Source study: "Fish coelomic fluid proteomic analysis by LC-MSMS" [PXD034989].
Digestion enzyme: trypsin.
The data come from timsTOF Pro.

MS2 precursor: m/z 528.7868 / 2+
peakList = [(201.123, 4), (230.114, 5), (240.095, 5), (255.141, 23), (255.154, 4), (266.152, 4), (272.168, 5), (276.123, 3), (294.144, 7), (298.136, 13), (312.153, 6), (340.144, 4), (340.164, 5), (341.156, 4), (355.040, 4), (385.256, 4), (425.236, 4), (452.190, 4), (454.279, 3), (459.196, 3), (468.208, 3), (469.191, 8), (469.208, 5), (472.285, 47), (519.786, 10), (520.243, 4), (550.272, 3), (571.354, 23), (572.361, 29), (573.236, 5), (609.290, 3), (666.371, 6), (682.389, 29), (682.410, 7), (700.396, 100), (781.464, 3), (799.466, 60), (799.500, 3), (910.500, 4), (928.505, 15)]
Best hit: QEVEVSLPR
How sure: very strong
Elemental formula: C45H77N13O16 | Calculated monoisotopic mass: 1055.5611 Da | Explained intensity: 73% | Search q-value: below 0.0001 | Measured neutral mass: 1055.559 Da
Interpreted peaks: 201.12 (internal SL) | 230.11 (a2) | 240.10 (b2-H2O) | 255.14 (y2-NH3) | 272.17 (y2) | 340.14 (b3-NH3) | 385.26 (y3) | 454.28 (y4-H2O) | 468.21 (b4-H2O) | 469.19 (b4-NH3) | 472.29 (y4) | 519.79 (prec-H2O(2+)) | 571.35 (y5) | 682.39 (y6-H2O) | 700.40 (y6) | 799.47 (y7) | 910.50 (y8-H2O) | 928.51 (y8)